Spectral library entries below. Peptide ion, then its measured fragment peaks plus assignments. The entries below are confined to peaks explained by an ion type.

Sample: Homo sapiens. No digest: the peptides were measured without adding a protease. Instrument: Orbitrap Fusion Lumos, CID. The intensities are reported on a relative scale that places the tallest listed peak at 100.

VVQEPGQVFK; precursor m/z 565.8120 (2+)
171.149 8 a2
199.143 11 b2
258.108 12 int. QE
294.180 9 y2
309.190 2 b3-H2O
327.202 24 b3
338.195 19 y6++
393.249 10 y3
428.248 5 a4
456.244 41 b4
457.740 58 y8-H2O++
466.745 100 y8++
516.280 9 y9++
556.803 3 parent-H2O++
675.382 92 y6
738.378 11 b7
804.424 49 y7
837.445 5 b8
915.455 15 y8-NH3
932.484 49 y8
984.515 9 b9
Conf.: 0.99

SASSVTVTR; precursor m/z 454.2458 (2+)
131.081 5 a2
159.076 10 b2
175.118 5 y1
228.098 6 b3-H2O
246.108 4 b3
276.167 16 y2
315.130 8 b4-H2O
333.141 2 b4
366.206 59 y7-H2O++
375.210 13 y7++
375.235 19 y3
402.219 2 y8-NH3++
414.198 28 b5-H2O
432.209 30 b5
476.282 100 y4
515.245 5 b6-H2O
533.258 7 b6
575.351 18 y5
614.316 6 b7-H2O
632.326 4 b7
644.374 1 y6-H2O
662.384 28 y6
715.361 2 b8-H2O
731.405 6 y7-H2O
733.374 1 b8
749.415 67 y7
Conf.: 0.99

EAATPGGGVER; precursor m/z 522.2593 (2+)
173.092 1 a2
272.124 2 b3
304.161 1 y2
327.166 5 int. ATPG
336.177 15 y7++
355.161 42 b4-H2O
373.172 9 b4
386.702 4 y8++
574.291 3 y6
671.348 100 y7
772.396 5 y8
843.434 4 y9
Conf.: 0.99